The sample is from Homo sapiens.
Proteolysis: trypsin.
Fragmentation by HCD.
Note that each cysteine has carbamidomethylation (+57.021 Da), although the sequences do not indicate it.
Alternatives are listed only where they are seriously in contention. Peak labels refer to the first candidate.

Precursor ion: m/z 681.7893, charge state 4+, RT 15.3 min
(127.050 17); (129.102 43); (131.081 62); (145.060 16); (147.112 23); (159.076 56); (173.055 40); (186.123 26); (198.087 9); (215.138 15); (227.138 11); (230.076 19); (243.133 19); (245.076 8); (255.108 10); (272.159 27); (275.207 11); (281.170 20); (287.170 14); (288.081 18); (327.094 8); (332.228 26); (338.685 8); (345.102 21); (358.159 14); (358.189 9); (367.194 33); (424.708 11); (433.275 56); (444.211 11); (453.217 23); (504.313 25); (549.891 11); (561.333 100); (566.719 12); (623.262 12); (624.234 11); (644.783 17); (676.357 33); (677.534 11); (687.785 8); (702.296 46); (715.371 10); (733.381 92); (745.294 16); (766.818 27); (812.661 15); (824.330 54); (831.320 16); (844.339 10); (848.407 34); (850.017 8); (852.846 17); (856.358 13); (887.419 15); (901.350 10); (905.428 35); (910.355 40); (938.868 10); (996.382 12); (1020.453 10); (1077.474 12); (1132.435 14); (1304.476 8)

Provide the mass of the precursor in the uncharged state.
By the relation M = (m/z − 1.00728) × 4, M is 2723.128 Da.

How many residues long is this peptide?
26 residues in total.

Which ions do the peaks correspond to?
147.112 = y1 +K; 275.207 = y2 +K; 332.228 = y3 +G; 433.275 = y4 +T; 504.313 = y5 +A; 561.333 = y6 +G; 281.170 = y6(2+); 676.357 = y7 +D; 338.685 = y7(2+); 733.381 = y8 +G; 367.194 = y8(2+); 848.407 = y9 +D; 424.708 = y9(2+); 905.428 = y10 +G; 453.217 = y10(2+); 1020.453 = y11 +D; 1077.474 = y12 +G; 159.076 = b2 +SA; 272.159 = b3 +L; 644.783 = b11(2+); 702.296 = b12(2+) +D; 766.818 = b13(2+) +E; 824.330 = b14(2+) +D; 549.891 = b14(3+); 852.846 = b15(2+) +G; 910.355 = b16(2+) +D; 938.868 = b17(2+) +G; 996.382 = b18(2+) +D; 129.102 = y1-18; 715.371 = y8-18; 358.189 = y8-18(2+); 887.419 = y10-18; 444.211 = y10-18(2+); 901.350 = b16-18(2+); 131.081 = a2; 677.534 = parent-17(4+); 145.060 = int. DG-28; 173.055 = int. DG; 186.123 = int. GK; 215.138 = int. LE-28; 230.076 = int. GDG; 243.133 = int. LE; 245.076 = int. ED; 287.170 = int. TGK; 288.081 = int. DGD; 345.102 = int. DGDG; 358.159 = int. LED

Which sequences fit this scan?
SALEDKERDEDDEDGDGDGDGATGKK [99%]

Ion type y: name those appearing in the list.
y1, y2, y3, y4, y5, y6, y7, y8, y9, y10, y11 and y12.

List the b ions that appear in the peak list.
b2, b3, b11, b12, b13, b14, b15, b16, b17 and b18.

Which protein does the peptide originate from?
Methionine aminopeptidase 2 (METAP2, P50579), residues 74 to 99.

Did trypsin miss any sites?
n = 3; after K6, R8 and K25.